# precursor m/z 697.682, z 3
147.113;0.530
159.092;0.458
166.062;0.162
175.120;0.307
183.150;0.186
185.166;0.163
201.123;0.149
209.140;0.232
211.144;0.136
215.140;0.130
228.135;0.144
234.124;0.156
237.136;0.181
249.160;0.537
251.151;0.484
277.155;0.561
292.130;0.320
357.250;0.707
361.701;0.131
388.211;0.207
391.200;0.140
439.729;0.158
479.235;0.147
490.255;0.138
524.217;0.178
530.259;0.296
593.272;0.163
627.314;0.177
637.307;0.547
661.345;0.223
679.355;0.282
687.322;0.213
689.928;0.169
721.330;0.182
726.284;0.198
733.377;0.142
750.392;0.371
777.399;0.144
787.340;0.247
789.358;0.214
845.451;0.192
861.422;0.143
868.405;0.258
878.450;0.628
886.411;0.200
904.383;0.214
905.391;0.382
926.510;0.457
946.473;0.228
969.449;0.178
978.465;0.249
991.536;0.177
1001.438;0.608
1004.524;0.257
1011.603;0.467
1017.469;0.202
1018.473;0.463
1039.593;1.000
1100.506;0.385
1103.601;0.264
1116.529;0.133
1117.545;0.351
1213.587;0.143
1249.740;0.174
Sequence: SANHNILQIVDVC[+57.0215]HDVEK (99%)
PTMs: carbamidomethylation on C13; Chemical formula: C88H143N27O30S; Share of listed intensity explained: 28%; Bond coverage: 11 of 17; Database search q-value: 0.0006; Protein match: Probable ATP-dependent RNA helicase DDX5 (DDX5, P17844); Taxon: Homo sapiens; Precursor neutral mass: 2090.024 Da
What each peak is: 878.450 b8; 1001.438 y8; 637.307 b6; 147.113 y1; 1100.506 y9; 750.392 b7; 868.405 y7-18; 787.340 y6; 886.411 y7; 524.217 b5; 991.536 b9; 627.314 y5; 439.729 b8(2+); 479.235 int. NHNI; 861.422 b8-17; 1213.587 y10; 490.255 y4

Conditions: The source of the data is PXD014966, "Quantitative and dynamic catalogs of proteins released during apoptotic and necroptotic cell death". In terms of species, the sample is from Homo sapiens. Experimental condition: time: 7 h; method: label-free. Enzymatic digestion was performed using trypsin. Fragmentation was carried out by HCD.